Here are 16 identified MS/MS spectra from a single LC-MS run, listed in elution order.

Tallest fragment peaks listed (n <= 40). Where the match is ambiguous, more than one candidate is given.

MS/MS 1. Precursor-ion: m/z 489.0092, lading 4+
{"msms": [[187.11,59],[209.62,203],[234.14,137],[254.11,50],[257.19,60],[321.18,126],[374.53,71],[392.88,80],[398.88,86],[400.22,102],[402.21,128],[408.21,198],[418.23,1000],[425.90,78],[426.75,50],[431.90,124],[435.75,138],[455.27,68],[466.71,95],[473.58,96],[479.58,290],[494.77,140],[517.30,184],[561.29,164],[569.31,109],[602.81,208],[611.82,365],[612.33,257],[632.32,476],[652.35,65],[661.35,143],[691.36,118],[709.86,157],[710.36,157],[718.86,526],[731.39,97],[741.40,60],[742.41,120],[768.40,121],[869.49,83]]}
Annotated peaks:
234.14	y2
321.18	y3
418.23	y4
209.62	y4^2
517.30	y5
632.32	y6
731.39	y7
455.27	b4
569.31	b5
741.40	b7
869.49	b8
561.29	b10^2
374.53	b10^3
611.82	b11^2
408.21	b11^3
661.35	b12^2
718.86	b13^2
479.58	b13^3
768.40	b14^2
400.22	y4-H2O
652.35	b6-H2O
494.77	b9-H2O^2
602.81	b11-H2O^2
709.86	b13-H2O^2
710.36	b13-NH3^2
Leading candidate: IRNANTAKHDTVDVPSSK
Posterior probability: 0.99
Bond coverage: 11 of 17

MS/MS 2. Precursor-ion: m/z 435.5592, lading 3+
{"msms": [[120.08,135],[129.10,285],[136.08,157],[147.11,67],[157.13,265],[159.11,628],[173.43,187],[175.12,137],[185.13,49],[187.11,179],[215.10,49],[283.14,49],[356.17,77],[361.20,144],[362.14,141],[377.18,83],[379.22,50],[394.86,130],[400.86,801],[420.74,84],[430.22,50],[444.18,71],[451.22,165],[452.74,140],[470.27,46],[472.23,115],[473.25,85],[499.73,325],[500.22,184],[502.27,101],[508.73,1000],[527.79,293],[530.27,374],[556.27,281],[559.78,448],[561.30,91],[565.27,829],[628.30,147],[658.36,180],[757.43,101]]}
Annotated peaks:
175.12	y1
473.25	y5
530.27	y6
658.36	y7
757.43	y8
379.22	y8^2
452.74	y9^2
502.27	y10^2
559.78	y11^2
187.11	b2
420.74	y9-CH4SO^2
470.27	y10-CH4SO^2
527.79	y11-CH4SO^2
159.11	a2
362.14	internal DVM(ox)
Leading candidate: SVDVM(ox)VKGPGSGR
Posterior probability: 0.99
Bond coverage: 8 of 12
Protein match: Small ribosomal subunit protein uS11 (rpsK, A0A3E2V8I6)

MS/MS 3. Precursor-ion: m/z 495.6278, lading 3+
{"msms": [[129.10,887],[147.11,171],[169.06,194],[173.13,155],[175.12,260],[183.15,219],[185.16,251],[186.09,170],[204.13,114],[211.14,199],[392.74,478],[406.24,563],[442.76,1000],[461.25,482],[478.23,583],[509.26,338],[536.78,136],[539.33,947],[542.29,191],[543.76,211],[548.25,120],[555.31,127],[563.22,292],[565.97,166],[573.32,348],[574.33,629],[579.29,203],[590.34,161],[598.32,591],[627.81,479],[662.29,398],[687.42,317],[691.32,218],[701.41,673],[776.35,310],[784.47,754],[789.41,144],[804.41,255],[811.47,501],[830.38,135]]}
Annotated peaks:
175.12	y1
461.25	y4
574.33	y5
687.42	y6
784.47	y7
392.74	y7^2
573.32	b5
701.41	b6
555.31	b5-H2O
Leading candidate: RFPATKPLITGQR
Posterior probability: 0.99
Bond coverage: 6 of 12
Protein match: V-type ATP synthase alpha chain (atpA, C0DBJ8)

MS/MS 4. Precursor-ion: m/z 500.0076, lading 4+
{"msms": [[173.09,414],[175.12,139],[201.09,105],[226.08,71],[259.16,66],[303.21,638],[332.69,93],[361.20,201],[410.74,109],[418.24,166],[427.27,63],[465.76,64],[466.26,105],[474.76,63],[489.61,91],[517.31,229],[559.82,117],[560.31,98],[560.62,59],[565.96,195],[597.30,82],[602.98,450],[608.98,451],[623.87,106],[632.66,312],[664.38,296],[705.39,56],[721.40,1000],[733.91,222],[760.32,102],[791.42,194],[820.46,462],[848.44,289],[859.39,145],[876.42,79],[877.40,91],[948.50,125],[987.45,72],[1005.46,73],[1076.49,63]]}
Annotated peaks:
175.12	y1
303.21	y2
418.24	y3
517.31	y4
259.16	y4^2
664.38	y5
332.69	y5^2
721.40	y6
361.20	y6^2
820.46	y7
410.74	y7^2
474.76	y8^2
559.82	y10^2
623.87	y11^2
705.39	y12^2
733.91	y13^2
489.61	y13^3
791.42	y14^2
848.44	y15^2
565.96	y15^3
608.98	y16^3
632.66	y17^3
173.09	b2
465.76	y8-H2O^2
466.26	y8-NH3^2
201.09	internal AE
427.27	internal KAVQ
Leading candidate: TAENDGYKAVQVGFVDKR
Posterior probability: 0.99
Bond coverage: 16 of 17

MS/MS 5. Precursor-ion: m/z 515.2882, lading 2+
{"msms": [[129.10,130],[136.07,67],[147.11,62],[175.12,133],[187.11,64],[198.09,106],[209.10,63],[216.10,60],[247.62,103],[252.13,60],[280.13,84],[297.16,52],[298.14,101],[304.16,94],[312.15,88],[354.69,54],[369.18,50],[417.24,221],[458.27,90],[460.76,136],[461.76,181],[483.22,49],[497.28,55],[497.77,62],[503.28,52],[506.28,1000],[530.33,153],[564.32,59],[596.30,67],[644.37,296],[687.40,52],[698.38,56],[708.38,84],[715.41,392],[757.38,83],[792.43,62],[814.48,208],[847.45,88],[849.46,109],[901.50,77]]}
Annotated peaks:
175.12	y1
304.16	y2
417.24	y3
530.33	y4
644.37	y5
715.41	y6
814.48	y7
901.50	y8
216.10	b2
698.38	y6-NH3
198.09	b2-H2O
297.16	b3-H2O
298.14	b3-NH3
369.18	b4-NH3
483.22	b5-NH3
596.30	b6-NH3
506.28	p-H2O^2
187.11	internal SV
Leading candidate: QSVANILER
Posterior probability: 0.99
Bond coverage: 8 of 8

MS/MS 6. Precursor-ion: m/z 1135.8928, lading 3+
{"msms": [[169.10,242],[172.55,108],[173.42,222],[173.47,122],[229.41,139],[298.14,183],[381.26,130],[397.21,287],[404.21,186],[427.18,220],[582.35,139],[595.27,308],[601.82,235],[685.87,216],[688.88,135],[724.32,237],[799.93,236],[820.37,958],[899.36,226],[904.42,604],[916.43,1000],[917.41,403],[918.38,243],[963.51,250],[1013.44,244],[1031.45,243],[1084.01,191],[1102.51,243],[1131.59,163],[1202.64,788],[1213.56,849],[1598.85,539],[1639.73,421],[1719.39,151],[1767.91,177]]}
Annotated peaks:
404.21	y4
916.43	y9
1213.56	y12
1639.73	y16
820.37	y16^2
904.42	y18^2
1102.51	y22^2
963.51	b9
1131.59	b11
1202.64	b12
601.82	b12^2
685.87	b14^2
1598.85	b16
799.93	b16^2
169.10	internal PA
298.14	internal EPA
397.21	internal PAVE
427.18	internal PAEE
595.27	internal PAPAEE
Leading candidate: KPLPEETPAPAAPAVEPAPAEEPAEPDQTAGAEK
Posterior probability: 0.90
Bond coverage: 9 of 33
Protein match: Uncharacterized protein (CLOSTASPAR_01753, C0CXM8)

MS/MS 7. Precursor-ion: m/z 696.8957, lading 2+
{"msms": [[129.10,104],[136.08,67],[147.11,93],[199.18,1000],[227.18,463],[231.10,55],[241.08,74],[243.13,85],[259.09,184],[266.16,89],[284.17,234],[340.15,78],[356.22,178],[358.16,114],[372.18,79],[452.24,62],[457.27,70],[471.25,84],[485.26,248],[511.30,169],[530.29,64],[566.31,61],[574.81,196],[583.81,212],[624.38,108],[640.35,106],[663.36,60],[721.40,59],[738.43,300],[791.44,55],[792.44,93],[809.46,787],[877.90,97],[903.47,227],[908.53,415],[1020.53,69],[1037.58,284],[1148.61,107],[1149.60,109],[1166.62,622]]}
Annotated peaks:
147.11	y1
284.17	y2
511.30	y4
624.38	y5
738.43	y6
809.46	y7
908.53	y8
1037.58	y9
1166.62	y10
583.81	y10^2
640.35	y11^2
227.18	b2
356.22	b3
485.26	b4
129.10	y1-H2O
266.16	y2-H2O
721.40	y6-NH3
792.44	y7-NH3
1148.61	y10-H2O
1149.60	y10-NH3
574.81	y10-H2O^2
199.18	a2
457.27	a4
231.10	internal EE-CO
241.08	internal EE-H2O
243.13	internal IE
259.09	internal EE
340.15	internal EEV-H2O
358.16	internal EEV
372.18	internal IEE
471.25	internal IEEV
Leading candidate: LIEEVANLNIHK
Posterior probability: 0.99
Bond coverage: 10 of 11

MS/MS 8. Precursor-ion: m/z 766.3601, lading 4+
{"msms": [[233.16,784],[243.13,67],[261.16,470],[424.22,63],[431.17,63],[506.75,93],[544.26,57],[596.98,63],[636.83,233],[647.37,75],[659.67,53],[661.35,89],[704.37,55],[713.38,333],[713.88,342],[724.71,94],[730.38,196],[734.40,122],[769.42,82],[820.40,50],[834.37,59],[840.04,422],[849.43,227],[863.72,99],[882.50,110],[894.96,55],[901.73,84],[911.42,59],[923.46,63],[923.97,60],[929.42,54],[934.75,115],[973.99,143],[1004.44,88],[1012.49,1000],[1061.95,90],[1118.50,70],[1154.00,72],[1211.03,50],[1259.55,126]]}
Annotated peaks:
911.42	y8
1004.44	y17^2
1061.95	y18^2
1118.50	y19^2
1154.00	y20^2
1211.03	y21^2
1259.55	y22^2
840.04	y22^3
863.72	y23^3
901.73	y24^3
934.75	y25^3
261.16	b2
233.16	a2
Leading candidate: LFVNAPNAIDGNYKEKC[+58.0055]DTSSAEFQSR
Posterior probability: 0.90
Protein match: Carboxyl transferase domain-containing protein (WMQ36_28285, A0ABV1DGA9)

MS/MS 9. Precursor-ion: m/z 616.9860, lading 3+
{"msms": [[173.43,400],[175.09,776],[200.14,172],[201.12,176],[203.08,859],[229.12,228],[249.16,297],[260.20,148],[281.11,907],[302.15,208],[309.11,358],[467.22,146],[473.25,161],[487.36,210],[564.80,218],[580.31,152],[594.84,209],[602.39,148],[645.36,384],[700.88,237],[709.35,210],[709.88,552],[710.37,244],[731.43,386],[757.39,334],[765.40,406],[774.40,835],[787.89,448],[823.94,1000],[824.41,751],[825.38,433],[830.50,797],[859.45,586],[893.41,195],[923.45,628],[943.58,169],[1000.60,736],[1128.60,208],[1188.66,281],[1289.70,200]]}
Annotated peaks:
260.20	y2
487.36	y4
602.39	y5
731.43	y6
830.50	y7
943.58	y8
1000.60	y9
1188.66	y11
594.84	y11^2
1289.70	y12
645.36	y12^2
709.88	y13^2
774.40	y14^2
823.94	y15^2
859.45	y16^2
203.08	b2
302.15	b3
700.88	y13-H2O^2
765.40	y14-H2O^2
175.09	a2
201.12	internal VE-CO
229.12	internal VE
Leading candidate: MAVEETGMGIVEDKVIK
Posterior probability: 0.99
Bond coverage: 13 of 16
Protein match: Aldehyde-alcohol dehydrogenase (adhE, A0ABV1D561)

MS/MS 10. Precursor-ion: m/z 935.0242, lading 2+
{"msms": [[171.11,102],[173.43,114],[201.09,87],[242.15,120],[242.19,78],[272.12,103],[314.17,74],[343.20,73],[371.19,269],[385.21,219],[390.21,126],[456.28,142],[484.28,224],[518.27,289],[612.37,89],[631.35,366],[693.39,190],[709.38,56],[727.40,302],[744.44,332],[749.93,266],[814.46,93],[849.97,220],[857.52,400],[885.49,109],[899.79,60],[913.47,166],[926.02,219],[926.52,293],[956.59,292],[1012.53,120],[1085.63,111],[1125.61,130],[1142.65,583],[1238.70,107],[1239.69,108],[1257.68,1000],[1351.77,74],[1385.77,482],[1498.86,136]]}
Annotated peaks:
390.21	y3
518.27	y4
631.35	y5
744.44	y6
857.52	y7
956.59	y8
1085.63	y9
1142.65	y10
1257.68	y11
1385.77	y12
693.39	y12^2
1498.86	y13
749.93	y13^2
814.46	y14^2
849.97	y15^2
885.49	y16^2
171.11	b2
242.15	b3
371.19	b4
484.28	b5
612.37	b6
727.40	b7
1012.53	b10
1125.61	b11
1238.70	b12
1351.77	b13
709.38	b7-H2O
343.20	a4
456.28	a5
926.02	p-H2O^2
926.52	p-NH3^2
201.09	internal AE
242.19	internal LK
272.12	internal AAE
314.17	internal AEL
385.21	internal AAEL
Leading candidate: VAAELKDGEVLLLQNTR
Posterior probability: 0.99
Bond coverage: 14 of 16

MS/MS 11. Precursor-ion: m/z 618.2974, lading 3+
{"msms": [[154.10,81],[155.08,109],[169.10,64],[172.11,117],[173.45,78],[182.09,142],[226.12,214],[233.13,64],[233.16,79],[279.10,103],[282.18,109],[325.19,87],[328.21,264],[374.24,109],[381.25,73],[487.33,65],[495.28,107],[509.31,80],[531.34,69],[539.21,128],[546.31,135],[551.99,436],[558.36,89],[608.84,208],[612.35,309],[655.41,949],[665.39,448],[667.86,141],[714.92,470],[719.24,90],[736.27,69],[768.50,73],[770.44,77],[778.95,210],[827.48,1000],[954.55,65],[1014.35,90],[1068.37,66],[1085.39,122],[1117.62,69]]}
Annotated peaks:
374.24	y3
487.33	y4
558.36	y5
655.41	y6
328.21	y6^2
768.50	y7
954.55	y9
1117.62	y10
736.27	b6
1014.35	b8
1085.39	b9
719.24	b6-NH3
1068.37	b9-NH3
282.18	internal ALP
381.25	internal PAIV
509.31	internal PAIVQ
539.21	internal PYYD
Leading candidate: EAC[+58.0055]NPYYDALPAIVQK
Posterior probability: 0.90
Protein match: Pyruvate flavodoxin/ferredoxin oxidoreductase, thiamine diP-binding domain protein (CLOSTASPAR_03271, C0D1Y2)

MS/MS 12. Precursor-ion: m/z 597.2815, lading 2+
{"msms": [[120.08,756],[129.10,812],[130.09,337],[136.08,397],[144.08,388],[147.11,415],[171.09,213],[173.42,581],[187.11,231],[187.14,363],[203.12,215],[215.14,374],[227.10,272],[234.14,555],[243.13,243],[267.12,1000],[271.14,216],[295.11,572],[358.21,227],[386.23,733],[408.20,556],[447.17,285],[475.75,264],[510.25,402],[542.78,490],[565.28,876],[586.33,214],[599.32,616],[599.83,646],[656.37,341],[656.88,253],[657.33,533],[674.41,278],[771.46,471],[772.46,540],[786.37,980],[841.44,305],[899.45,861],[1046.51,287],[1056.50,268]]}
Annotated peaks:
147.11	y1
234.14	y2
510.25	y4
657.33	y5
786.37	y6
899.45	y7
1046.51	y8
295.11	b2
408.20	b3
129.10	y1-H2O
130.09	y1-NH3
267.12	a2
565.28	p-CH4SO^2
120.08	imm(F)
Leading candidate: M(ox)FLEFFESK
Posterior probability: 0.99
Bond coverage: 7 of 8

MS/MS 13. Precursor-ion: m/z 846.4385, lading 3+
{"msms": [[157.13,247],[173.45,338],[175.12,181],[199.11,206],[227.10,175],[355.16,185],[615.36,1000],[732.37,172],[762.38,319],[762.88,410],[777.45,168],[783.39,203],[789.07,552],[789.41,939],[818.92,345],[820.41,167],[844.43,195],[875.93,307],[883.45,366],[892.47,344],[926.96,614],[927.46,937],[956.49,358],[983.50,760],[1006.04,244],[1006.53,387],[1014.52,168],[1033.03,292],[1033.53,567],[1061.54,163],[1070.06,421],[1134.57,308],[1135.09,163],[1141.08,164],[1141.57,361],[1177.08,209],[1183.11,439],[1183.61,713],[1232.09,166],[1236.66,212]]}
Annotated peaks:
175.12	y1
615.36	y5
844.43	y7
956.49	y16^2
1006.04	y17^2
1070.06	y18^2
1134.57	y19^2
1183.11	y20^2
789.07	y20^3
762.38	b13^2
883.45	y15-NH3^2
1061.54	y18-NH3^2
355.16	internal PEQ
762.88	b13^2+i
789.41	y20^3+i
1006.53	y17^2+i
1183.61	y20^2+i
Leading candidate: ATPEQVEQIREELGLNDPFPVR
Posterior probability: 0.90
Bond coverage: 9 of 21
Protein match: ABC transporter, permease protein (CLOSTASPAR_00502, C0CU53)

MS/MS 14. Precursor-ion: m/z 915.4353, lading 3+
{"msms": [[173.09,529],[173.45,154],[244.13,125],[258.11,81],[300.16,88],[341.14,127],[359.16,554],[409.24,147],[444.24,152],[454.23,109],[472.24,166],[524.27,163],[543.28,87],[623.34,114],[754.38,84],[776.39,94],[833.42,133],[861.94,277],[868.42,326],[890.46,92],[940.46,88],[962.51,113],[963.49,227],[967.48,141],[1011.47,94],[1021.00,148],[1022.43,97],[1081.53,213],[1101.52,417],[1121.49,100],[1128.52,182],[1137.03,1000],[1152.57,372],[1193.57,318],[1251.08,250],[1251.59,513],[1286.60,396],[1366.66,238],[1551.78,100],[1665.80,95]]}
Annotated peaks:
409.24	y3
524.27	y4
623.34	y5
754.38	y6
868.42	y7
967.48	y8
1081.53	y9
1152.57	y10
1366.66	y12
1551.78	y14
776.39	y14^2
1665.80	y15
833.42	y15^2
963.49	y17^2
1021.00	y18^2
1101.52	y19^2
1137.03	y20^2
1193.57	y21^2
1251.08	y22^2
1286.60	y23^2
173.09	b2
244.13	b3
359.16	b4
472.24	b5
543.28	b6
1128.52	y20-NH3^2
341.14	b4-H2O
454.23	b5-H2O
444.24	a5
258.11	internal AAD
300.16	internal ADI
1251.59	y22^2+i
Leading candidate: TAADIAC[+58.0055]DFLNGKDVANVNMVDYVK
Posterior probability: 0.90
Protein match: D-galactose/methyl-galactoside binding periplasmic protein MglB (CLOSTASPAR_03035, C0D198)

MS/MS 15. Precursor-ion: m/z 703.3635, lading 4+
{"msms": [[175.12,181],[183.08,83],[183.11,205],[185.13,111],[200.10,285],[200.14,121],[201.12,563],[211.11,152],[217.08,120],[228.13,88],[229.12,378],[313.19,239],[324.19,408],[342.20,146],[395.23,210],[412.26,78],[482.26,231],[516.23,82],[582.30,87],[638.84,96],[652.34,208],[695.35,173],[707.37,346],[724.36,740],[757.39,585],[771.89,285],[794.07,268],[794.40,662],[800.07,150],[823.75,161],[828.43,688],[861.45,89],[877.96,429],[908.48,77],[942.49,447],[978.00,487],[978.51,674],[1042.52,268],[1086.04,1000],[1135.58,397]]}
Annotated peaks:
175.12	y1
482.26	y8^2
582.30	y10^2
638.84	y11^2
707.37	y12^2
771.89	y13^2
828.43	y14^2
877.96	y15^2
942.49	y16^2
978.00	y17^2
652.34	y17^3
1042.52	y18^2
695.35	y18^3
1086.04	y19^2
724.36	y19^3
1135.58	y20^2
757.39	y20^3
800.07	y21^3
823.75	y22^3
861.45	y23^3
229.12	b2
342.20	b3
211.11	b2-H2O
324.19	b3-H2O
395.23	b4-H2O
201.12	a2
185.13	internal LA
200.10	internal AQ
200.14	internal QV-CO
217.08	internal SE
228.13	internal QV
313.19	internal LAQ
412.26	internal VLAQ
978.51	y17^2+i
Leading candidate: EVLAQVSEAEVLEHIAEIREFAGDR
Posterior probability: 0.99
Bond coverage: 16 of 24
Protein match: GHMP kinase, N-terminal domain protein (CLOSTASPAR_02360, C0CZD3)

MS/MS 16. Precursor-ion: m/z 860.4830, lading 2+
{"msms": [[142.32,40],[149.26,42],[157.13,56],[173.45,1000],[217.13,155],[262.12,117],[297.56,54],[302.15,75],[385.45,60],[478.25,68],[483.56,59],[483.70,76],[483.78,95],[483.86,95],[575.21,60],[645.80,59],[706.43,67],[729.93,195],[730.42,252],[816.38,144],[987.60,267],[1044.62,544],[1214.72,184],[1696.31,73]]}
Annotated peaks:
987.60	y9
1044.62	y10
1214.72	y12
729.93	y14^2
262.12	b2
Leading candidate: FNPFGLGPLAAYILAR
Posterior probability: 0.90
Bond coverage: 4 of 15
Protein match: Putative flagellar protein FliS (CLOSTASPAR_06221, C0DAB8)

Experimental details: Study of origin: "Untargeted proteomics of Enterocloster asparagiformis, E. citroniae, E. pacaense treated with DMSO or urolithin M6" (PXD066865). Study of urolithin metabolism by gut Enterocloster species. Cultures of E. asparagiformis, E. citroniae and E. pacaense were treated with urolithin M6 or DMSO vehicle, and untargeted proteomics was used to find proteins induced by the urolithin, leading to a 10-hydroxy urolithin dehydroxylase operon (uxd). Experimental condition: material: cell lysate; treatment: vehicle (DMSO); time: 4 h. Peptides were generated by digestion with trypsin. Acquired on Orbitrap Fusion.